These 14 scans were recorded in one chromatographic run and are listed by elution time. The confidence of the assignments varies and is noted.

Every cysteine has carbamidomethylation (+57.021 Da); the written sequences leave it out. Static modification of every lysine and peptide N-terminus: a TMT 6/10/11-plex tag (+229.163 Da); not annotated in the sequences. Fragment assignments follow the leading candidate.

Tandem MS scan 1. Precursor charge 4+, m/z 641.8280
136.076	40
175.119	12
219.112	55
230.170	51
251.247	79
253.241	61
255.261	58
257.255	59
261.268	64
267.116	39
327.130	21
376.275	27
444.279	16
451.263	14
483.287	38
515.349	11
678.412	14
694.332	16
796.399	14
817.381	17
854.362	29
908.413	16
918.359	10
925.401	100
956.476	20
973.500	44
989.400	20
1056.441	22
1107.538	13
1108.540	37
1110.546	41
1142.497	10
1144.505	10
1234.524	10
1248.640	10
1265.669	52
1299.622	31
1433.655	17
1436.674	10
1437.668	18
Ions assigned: 376.275 (y1 +K); 1265.669 (y8); 796.399 (y11++ +PND); 973.500 (b6); 1299.622 (b9 +PND); 515.349 (y2-NH3); 678.412 (y3-NH3); 1248.640 (y8-NH3); 483.287 (b2-NH3); 956.476 (b6-NH3); 327.130 (int NDP); 136.076 (Y immonium); 230.170 (cleaved tag)
Peptide: NRPFNDPNDPESEQYRK
Assignment confidence: weak, 60%
Precursor neutral mass: 2563.283 Da

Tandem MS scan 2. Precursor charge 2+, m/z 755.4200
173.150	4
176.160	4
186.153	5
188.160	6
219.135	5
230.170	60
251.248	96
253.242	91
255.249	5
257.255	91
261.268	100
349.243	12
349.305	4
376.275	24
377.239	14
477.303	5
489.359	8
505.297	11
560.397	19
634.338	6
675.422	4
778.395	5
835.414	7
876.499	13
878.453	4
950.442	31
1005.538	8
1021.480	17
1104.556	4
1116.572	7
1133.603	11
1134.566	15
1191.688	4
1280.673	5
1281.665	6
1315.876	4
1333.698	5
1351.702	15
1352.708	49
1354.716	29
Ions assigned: 376.275 (y1 +K); 489.359 (y2 +I); 560.397 (y3 +A); 675.422 (y4 +D); 876.499 (y7 +GSG); 1005.538 (y8 +E); 1133.603 (y9 +Q); 377.239 (b1 +F); 505.297 (b2 +Q); 634.338 (b3 +E); 778.395 (b5 +GS); 835.414 (b6 +G); 950.442 (b7 +D); 1021.480 (b8 +A); 1134.566 (b9 +I); 349.243 (a1); 477.303 (a2); 230.170 (cleaved tag)
Peptide: FQEGSGDAIK
Assignment confidence: very strong, 99%
Share of listed intensity explained: 33%
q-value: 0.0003
Precursor neutral mass: 1508.825 Da

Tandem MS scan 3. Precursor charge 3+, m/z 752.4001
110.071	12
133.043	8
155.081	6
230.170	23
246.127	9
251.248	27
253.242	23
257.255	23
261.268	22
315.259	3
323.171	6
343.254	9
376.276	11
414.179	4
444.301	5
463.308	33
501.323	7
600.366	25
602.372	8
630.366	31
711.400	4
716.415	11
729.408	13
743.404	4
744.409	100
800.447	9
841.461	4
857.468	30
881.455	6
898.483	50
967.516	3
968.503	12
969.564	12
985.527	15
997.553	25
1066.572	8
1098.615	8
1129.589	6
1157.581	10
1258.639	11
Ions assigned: 376.276 (y1 +K); 463.308 (y2 +S); 600.366 (y3 +H); 729.408 (y4 +E); 800.447 (y5 +A); 857.468 (y6 +G); 985.527 (y7 +Q); 1098.615 (y8 +I); 1258.639 (y9 +C); 343.254 (b1 +I); 444.301 (b2 +T); 501.323 (b3 +G); 630.366 (b4 +E); 744.409 (b5 +N); 841.461 (b6 +P); 898.483 (b7 +G); 997.553 (b8 +V); 1157.581 (b9 +C); 711.400 (y4-H2O); 967.516 (y7-H2O); 968.503 (y7-NH3); 881.455 (b7-NH3); 315.259 (a1); 602.372 (a4); 716.415 (a5); 1129.589 (a9); 155.081 (int PG); 414.179 (int PGVC); 110.071 (H immonium); 133.043 (C(cam) immonium); 230.170 (cleaved tag)
Peptide: ITGENPGVCIQGAEHSK
Assignment confidence: very strong, 99%
Share of listed intensity explained: 79%
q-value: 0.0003
From protein: Protocadherin Fat 4 (MGAL_10B034326, A0A8B6E396)
Precursor neutral mass: 2254.178 Da

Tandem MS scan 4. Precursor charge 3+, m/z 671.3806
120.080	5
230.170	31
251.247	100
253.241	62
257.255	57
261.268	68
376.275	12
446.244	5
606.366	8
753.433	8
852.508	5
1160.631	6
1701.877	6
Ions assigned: 376.275 (y1 +K); 606.366 (y3 +TE); 753.433 (y4 +F); 852.508 (y5 +V); 446.244 (b2 +TD); 1160.631 (b8); 120.080 (F immonium); 230.170 (cleaved tag)
Peptide: TDKGGAGDVFTEK
Assignment confidence: strong, 90%
Share of listed intensity explained: 22%
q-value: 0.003
From protein: Poly [ADP-ribose] polymerase (MGAL_10B032600, A0A8B6CYA7)
Precursor neutral mass: 2011.120 Da

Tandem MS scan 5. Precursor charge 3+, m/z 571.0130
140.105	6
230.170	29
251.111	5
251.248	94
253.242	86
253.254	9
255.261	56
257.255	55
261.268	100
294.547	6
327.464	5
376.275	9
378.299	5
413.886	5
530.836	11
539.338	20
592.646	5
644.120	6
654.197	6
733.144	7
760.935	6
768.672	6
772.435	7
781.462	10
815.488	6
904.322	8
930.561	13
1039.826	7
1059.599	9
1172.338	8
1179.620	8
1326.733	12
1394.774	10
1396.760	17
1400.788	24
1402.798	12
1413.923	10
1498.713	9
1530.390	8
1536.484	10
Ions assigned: 376.275 (y1 +K); 539.338 (y2 +Y); 781.462 (y4 +EL); 930.561 (b4); 1059.599 (b5 +E); 230.170 (cleaved tag)
Peptide: KEVDELYK
Assignment confidence: strong, 90%
Share of listed intensity explained: 12%
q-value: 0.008
Precursor neutral mass: 1710.017 Da

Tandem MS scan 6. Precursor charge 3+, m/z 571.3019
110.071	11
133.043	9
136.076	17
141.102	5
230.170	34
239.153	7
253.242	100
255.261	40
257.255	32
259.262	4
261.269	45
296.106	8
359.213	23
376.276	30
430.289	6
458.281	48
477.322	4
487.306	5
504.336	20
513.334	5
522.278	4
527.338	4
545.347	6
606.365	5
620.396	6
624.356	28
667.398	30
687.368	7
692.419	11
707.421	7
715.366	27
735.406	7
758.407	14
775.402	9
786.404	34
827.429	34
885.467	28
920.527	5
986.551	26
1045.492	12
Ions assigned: 376.276 (y1 +K); 504.336 (y2 +Q); 667.398 (y3 +Y); 827.429 (y4 +C); 359.213 (b1 +E); 458.281 (b2 +V); 715.366 (b4 +PC); 786.404 (b5 +A); 885.467 (b6 +V); 1045.492 (b7 +C); 487.306 (y2-NH3); 430.289 (a2); 527.338 (a3); 687.368 (a4); 758.407 (a5); 133.043 (C(cam) immonium); 136.076 (Y immonium); 230.170 (cleaved tag)
Peptide: EVPCAVCYQK
Assignment confidence: very strong, 99%
Share of listed intensity explained: 50%
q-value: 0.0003
Precursor neutral mass: 1710.884 Da

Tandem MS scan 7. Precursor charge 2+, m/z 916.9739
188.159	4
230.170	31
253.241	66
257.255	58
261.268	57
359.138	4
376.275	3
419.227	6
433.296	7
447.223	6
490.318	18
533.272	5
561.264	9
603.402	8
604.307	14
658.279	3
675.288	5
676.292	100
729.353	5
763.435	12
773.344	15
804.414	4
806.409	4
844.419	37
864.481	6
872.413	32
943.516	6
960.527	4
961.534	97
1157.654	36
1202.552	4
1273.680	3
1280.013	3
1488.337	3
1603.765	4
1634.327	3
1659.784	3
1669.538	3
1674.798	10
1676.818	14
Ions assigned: 376.275 (y1 +K); 433.296 (y2 +G); 490.318 (y3 +G); 603.402 (y4 +L); 763.435 (y5 +C); 864.481 (y6 +T); 961.534 (y7 +P); 1157.654 (y9 +PV); 447.223 (b2 +GC); 561.264 (b3 +N); 676.292 (b4 +D); 773.344 (b5 +P); 872.413 (b6 +V); 943.516 (y7-H2O); 658.279 (b4-H2O); 419.227 (a2); 533.272 (a3); 844.419 (a6); 359.138 (int PTC); 230.170 (cleaved tag)
Peptide: GCNDPVPTCLGGK
Assignment confidence: very strong, 99%
Share of listed intensity explained: 62%
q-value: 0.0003
From protein: Uncharacterized protein (MGAL_10B030373, A0A8B6DR16)
Precursor neutral mass: 1831.933 Da

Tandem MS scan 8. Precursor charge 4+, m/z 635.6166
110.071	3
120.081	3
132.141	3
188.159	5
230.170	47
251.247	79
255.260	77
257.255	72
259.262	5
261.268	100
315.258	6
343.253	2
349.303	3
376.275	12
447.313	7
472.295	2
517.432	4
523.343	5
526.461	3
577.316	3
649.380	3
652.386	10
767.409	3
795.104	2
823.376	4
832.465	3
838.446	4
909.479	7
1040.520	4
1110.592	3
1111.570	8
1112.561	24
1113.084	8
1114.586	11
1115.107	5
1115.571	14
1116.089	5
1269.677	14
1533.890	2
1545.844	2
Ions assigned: 376.275 (y1 +K); 523.343 (y2 +F); 652.386 (y3 +E); 767.409 (y4 +D); 838.446 (y5 +A); 909.479 (y6 +A); 343.253 (b1 +I); 472.295 (b2 +E); 315.258 (a1); 120.081 (F immonium); 230.170 (cleaved tag)
Peptide: IEEEKGKEAADEFK
Assignment confidence: strong, 90%
Share of listed intensity explained: 18%
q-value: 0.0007
From protein: Translationally-controlled tumor protein homolog (TCTP, G9G141)
Precursor neutral mass: 2538.437 Da

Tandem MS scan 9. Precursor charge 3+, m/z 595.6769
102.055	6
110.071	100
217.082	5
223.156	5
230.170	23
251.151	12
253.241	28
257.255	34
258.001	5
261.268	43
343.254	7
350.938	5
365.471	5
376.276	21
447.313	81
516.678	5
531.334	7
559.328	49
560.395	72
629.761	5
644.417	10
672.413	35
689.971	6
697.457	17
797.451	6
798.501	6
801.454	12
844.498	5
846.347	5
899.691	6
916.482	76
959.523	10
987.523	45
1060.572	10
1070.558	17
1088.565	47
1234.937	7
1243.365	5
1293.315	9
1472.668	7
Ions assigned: 376.276 (y1 +K); 447.313 (y2 +A); 560.395 (y3 +L); 697.457 (y4 +H); 798.501 (y5 +T); 343.254 (b1 +I); 559.328 (b3 +SE); 672.413 (b4 +I); 801.454 (b5 +E); 916.482 (b6 +D); 987.523 (b7 +A); 1088.565 (b8 +T); 1070.558 (b8-H2O); 531.334 (a3); 644.417 (a4); 959.523 (a7); 1060.572 (a8); 217.082 (int SE); 223.156 (int HL-CO); 251.151 (int HL); 102.055 (E immonium); 110.071 (H immonium); 230.170 (cleaved tag)
Peptide: ISEIEDATHLAK
Assignment confidence: very strong, 99%
Share of listed intensity explained: 78%
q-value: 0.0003
From protein: Band 7 domain-containing protein (MGAL_10B043190, A0A8B6GGD0)
Precursor neutral mass: 1784.009 Da

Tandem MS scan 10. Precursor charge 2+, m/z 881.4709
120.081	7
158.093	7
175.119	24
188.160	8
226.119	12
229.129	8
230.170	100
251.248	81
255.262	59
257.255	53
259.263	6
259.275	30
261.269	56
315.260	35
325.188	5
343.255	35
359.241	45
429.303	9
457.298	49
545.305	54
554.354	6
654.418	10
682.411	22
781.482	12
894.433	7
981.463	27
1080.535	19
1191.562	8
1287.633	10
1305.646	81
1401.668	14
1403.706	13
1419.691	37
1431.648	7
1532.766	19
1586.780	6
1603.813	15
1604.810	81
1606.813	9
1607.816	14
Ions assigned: 175.119 (y1 +R); 359.241 (y3 +IA); 545.305 (y5 +AD); 894.433 (y8 +SFD); 981.463 (y9 +S); 1080.535 (y10 +V); 1305.646 (y12 +PQ); 1419.691 (y13 +N); 343.255 (b1 +L); 457.298 (b2 +N); 554.354 (b3 +P); 682.411 (b4 +Q); 781.482 (b5 +V); 1403.706 (b11); 158.093 (y1-NH3); 229.129 (y2-NH3); 1191.562 (y11-NH3); 1287.633 (y12-H2O); 1401.668 (y13-H2O); 315.260 (a1); 429.303 (a2); 654.418 (a4); 226.119 (int PQ); 325.188 (int PQV); 120.081 (F immonium); 230.170 (cleaved tag)
Peptide: LNPQVSSFDADIAR
Assignment confidence: very strong, 99%
Share of listed intensity explained: 60%
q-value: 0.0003
From protein: Dynein heavy chain, axonemal (MGAL_10B063052, A0A8B6HBF9)
Precursor neutral mass: 1760.927 Da

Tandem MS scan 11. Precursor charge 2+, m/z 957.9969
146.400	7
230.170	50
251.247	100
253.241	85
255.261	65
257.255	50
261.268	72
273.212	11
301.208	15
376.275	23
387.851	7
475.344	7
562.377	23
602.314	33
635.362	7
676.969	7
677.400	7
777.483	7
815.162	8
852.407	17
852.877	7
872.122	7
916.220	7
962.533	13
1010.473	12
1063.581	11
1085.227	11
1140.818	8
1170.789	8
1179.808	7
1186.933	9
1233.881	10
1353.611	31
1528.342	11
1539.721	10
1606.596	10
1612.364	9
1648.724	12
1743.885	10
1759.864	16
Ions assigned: 376.275 (y1 +K); 475.344 (y2 +V); 562.377 (y3 +S); 677.400 (y4 +D); 962.533 (y7 +GVE); 1063.581 (y8 +T); 301.208 (b1 +A); 602.314 (b3 +WD); 852.407 (b5 +SY); 1010.473 (b7 +TG); 1353.611 (b10 +VED); 1539.721 (b12 +SV); 273.212 (a1); 230.170 (cleaved tag)
Peptide: AWDSYTGVEDSVK
Assignment confidence: very strong, 99%
Share of listed intensity explained: 32%
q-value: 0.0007
Precursor neutral mass: 1913.979 Da

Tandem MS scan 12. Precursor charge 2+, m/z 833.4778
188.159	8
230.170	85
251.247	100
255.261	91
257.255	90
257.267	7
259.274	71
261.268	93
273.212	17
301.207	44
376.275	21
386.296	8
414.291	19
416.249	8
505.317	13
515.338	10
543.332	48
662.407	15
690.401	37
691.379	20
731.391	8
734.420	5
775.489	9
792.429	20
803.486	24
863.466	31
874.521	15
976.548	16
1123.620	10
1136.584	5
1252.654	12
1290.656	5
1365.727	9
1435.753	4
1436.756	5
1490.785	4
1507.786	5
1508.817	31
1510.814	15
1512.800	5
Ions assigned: 376.275 (y1 +K); 505.317 (y2 +E); 691.379 (y4 +GE); 792.429 (y5 +T); 863.466 (y6 +A); 976.548 (y7 +I); 1123.620 (y8 +F); 1252.654 (y9 +E); 301.207 (b1 +A); 414.291 (b2 +I); 543.332 (b3 +E); 690.401 (b4 +F); 803.486 (b5 +I); 874.521 (b6 +A); 273.212 (a1); 386.296 (a2); 515.338 (a3); 662.407 (a4); 775.489 (a5); 230.170 (cleaved tag)
Peptide: AIEFIATGEEK
Assignment confidence: very strong, 99%
Share of listed intensity explained: 45%
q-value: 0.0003
From protein: GDP-L-fucose synthase (MGAL_10B027456, A0A8B6CCQ1)
Precursor neutral mass: 1664.941 Da

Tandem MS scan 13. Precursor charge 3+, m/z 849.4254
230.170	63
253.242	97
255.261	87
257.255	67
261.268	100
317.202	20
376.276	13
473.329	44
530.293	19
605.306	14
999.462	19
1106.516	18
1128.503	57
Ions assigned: 376.276 (y1 +K); 473.329 (y2 +P); 317.202 (b1 +S); 999.462 (b7); 1128.503 (b8 +E); 230.170 (cleaved tag)
Peptide: SYFGEGEEPREWEFTPK
Assignment confidence: strong, 90%
Share of listed intensity explained: 35%
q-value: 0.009
From protein: Dynein heavy chain, axonemal (MGAL_10B063050, A0A8B6DPS1)
Precursor neutral mass: 2545.254 Da

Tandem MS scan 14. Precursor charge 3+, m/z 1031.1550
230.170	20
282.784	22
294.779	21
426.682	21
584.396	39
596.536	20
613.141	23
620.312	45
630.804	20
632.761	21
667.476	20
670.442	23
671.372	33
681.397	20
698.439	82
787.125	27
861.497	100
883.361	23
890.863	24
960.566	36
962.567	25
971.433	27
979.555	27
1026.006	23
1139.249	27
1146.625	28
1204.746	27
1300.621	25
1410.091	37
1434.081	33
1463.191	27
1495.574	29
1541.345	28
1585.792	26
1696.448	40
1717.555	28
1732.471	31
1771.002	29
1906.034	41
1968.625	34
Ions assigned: 620.312 (y6); 584.396 (b3 +LLQ); 698.439 (b4 +N); 861.497 (b5 +Y); 960.566 (b6 +V); 1146.625 (b8 +GE); 670.442 (a4); 230.170 (cleaved tag)
Peptide: LLQNYVGEDFEDVQYEQGDGPGFSR
Assignment confidence: strong, 90%
Share of listed intensity explained: 30%
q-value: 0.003
Precursor neutral mass: 3090.443 Da

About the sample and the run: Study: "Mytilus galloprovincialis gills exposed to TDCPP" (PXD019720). The origin of the sample is Mytilus galloprovincialis. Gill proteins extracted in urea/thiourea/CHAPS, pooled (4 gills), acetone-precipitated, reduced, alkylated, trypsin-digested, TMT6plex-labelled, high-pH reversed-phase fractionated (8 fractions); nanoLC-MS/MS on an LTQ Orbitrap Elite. Recorded for this sample: run type: fraction series; material: gills; mixed conditions: control, solvent control (acetone) and TDCPP 10 µg/L at 7 and 28 days; extract: high pH reversed-phase peptide fraction; fraction: fraction 4. The peptides come from proteins digested with trypsin. The mass spectrometer used for acquisition was LTQ Orbitrap Elite.